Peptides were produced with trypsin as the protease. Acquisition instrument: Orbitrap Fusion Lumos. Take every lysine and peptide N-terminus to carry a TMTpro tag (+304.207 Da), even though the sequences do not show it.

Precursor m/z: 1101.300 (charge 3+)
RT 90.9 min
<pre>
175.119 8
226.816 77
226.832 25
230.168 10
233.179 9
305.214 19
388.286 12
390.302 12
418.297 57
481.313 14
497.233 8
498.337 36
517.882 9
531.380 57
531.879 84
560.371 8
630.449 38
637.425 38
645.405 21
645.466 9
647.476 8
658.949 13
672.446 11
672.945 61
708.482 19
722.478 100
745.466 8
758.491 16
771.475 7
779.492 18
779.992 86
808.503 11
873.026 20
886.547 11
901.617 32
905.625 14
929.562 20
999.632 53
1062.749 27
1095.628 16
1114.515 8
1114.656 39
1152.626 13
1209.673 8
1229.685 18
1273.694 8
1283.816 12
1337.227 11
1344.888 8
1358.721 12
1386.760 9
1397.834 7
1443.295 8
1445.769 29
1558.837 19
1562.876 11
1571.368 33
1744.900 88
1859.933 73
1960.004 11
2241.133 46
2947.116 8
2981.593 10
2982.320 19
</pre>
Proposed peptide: LIVKPNAVNGELSEDDIQLFPLLR
Confidence: 99%
Could also be: -
PTMs: only the fixed ones | Elemental formula: C138[13C]14H251N33[15N]4O43 | Theoretical neutral mass: 3300.8943 Da | Intensity explained: 56% | Neutral mass: 3300.878 Da | Order taken from the database: P5-N6, G10-E11, P21-L23
Identified fragments: 175.12 y1, 305.21 tag ion, 390.30 a1, 418.30 b1, 481.31 y4-17, 498.34 y4, 531.38 b2, 531.88 b4^2+, 630.45 b3, 637.43 b6^2+, 645.41 y5, 672.95 b7^2+, 722.48 b8^2+, 758.49 y6, 779.49 b9^2+, 886.55 y7, 999.63 y8, 1062.75 b4, 1095.63 parent-17^3+, 1114.66 y9, 1229.69 y10, 1344.89 b7, 1358.72 y11, 1445.77 y12, 1558.84 y13, 1744.90 y15